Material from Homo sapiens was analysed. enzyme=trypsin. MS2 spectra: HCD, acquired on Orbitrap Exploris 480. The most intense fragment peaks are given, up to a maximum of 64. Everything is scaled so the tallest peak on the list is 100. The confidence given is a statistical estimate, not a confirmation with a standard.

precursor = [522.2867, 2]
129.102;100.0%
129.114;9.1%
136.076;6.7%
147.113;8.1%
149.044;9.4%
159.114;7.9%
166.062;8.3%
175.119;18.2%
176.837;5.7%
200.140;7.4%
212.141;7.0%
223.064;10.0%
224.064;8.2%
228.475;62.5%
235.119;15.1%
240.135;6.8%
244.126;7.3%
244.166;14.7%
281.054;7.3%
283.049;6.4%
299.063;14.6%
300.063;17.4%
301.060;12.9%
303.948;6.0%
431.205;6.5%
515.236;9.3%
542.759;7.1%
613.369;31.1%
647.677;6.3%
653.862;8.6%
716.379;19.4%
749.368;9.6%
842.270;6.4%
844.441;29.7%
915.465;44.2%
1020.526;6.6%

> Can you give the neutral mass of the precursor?
By the relation M = (m/z − 1.00728) × 2, M is 1042.559 Da.

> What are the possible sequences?
1) KAQCPIVER - high, 99%

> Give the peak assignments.
ion	m/z
imm(R)	129.114
y(1)	175.119
b(2)	200.140
b(4)	431.205
y(5)	613.369
y(6)	716.379
y(7)	844.441
y(8)	915.465

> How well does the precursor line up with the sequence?
Expected m/z 522.2870; deviation -0.5 ppm.